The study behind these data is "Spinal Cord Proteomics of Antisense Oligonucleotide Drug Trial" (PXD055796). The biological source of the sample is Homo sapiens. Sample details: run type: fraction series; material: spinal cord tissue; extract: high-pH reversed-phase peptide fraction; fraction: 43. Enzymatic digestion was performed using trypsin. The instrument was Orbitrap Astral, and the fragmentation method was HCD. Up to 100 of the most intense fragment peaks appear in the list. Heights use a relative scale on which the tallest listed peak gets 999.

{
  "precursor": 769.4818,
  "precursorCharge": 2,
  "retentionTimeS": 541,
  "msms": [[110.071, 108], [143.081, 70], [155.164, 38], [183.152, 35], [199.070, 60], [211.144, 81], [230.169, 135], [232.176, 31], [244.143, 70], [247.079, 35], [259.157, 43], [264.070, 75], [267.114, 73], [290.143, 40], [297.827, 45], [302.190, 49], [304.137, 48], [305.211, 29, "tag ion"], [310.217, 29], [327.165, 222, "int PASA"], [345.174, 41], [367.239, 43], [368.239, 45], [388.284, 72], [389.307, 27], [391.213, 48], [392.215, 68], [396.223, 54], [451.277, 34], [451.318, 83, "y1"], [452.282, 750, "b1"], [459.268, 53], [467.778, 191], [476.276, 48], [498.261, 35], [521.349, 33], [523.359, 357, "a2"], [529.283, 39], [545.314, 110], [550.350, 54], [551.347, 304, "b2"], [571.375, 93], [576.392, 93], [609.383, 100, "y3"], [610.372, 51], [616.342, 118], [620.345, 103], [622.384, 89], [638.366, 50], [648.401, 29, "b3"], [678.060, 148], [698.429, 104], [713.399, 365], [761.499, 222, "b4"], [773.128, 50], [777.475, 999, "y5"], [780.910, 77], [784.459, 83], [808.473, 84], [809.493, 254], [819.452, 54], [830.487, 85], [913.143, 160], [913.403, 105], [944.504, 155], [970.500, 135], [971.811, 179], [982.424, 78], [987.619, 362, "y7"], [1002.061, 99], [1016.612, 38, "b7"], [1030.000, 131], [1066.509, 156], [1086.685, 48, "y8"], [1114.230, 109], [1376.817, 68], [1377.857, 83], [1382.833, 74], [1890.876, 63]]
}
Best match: (+304.21)-FVPLPASAK(+304.21)
Certainty: 99%
Mods: a TMTpro tag on the N-terminus and a TMTpro tag on K9
Molecular formula: C61[13C]14H122N12[15N]4O17
Calculated monoisotopic mass: 1536.9525 Da
Matched intensity: 39%
Backbone bonds with an ion: 7 of 8
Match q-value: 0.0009
Protein match: Tapasin (TAPBP, O15533)
Stretches of unproven order: P5-A6